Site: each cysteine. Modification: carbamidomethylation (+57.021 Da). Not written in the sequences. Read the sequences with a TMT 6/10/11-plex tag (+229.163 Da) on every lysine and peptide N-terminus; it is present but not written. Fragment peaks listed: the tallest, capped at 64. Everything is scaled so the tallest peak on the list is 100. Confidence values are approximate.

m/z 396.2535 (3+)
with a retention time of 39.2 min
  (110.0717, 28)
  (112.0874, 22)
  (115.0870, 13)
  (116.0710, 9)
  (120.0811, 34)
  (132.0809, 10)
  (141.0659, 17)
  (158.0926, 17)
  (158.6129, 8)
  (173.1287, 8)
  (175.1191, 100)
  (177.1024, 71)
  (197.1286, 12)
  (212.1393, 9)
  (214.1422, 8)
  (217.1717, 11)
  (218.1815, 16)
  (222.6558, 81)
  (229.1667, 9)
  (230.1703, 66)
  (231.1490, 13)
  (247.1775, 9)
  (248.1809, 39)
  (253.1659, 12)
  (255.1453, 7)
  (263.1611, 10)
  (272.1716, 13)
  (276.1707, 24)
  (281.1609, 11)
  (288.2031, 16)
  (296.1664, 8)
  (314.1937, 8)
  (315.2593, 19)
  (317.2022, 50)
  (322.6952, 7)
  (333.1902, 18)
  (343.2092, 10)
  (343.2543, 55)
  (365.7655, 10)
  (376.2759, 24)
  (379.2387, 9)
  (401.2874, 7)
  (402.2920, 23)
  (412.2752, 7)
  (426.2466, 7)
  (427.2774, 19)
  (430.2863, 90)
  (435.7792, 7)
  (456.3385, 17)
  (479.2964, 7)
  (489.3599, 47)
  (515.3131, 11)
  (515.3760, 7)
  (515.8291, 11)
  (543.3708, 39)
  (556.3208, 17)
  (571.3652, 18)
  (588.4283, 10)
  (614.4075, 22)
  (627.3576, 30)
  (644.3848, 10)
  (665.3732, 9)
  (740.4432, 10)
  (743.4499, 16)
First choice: SLLAELRR
Match confidence: 99%
Molecular formula: C49[13C]4H96N15[15N]O14
Precursor mass error: -0.8 ppm
Bonds covered: 6 of 7
From protein: Uncharacterized protein (Synpcc7942_1362, Q31NH7)
Protein positions: 30-37
Measured neutral mass: 1185.739 Da
Order taken from the database: L6-R7
Annotated peaks:
112.09: immonium R-NH3
158.09: y1-NH3+
175.12: y1+
214.14: y3-NH3++
222.66: y3++
230.17: intact tag
314.19: y2-NH3+
317.20: b1+
322.70: y5++
379.24: y6++
402.29: a2+
412.28: b2-H2O+
427.28: y3-NH3+
430.29: b2+
435.78: y7++
515.38: a3+
543.37: b3+
556.32: y4-NH3+
614.41: b4+
627.36: y5-NH3+
644.38: y5+
740.44: y6-NH3+
743.45: b5+

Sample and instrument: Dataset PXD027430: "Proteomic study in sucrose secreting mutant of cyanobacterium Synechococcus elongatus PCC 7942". Taxonomy: Synechococcus elongatus PCC 7942 = FACHB-805. Sample conditions: strain: PCC 7942. Protein cleavage by trypsin. Tandem mass spectra were obtained on Q Exactive HF.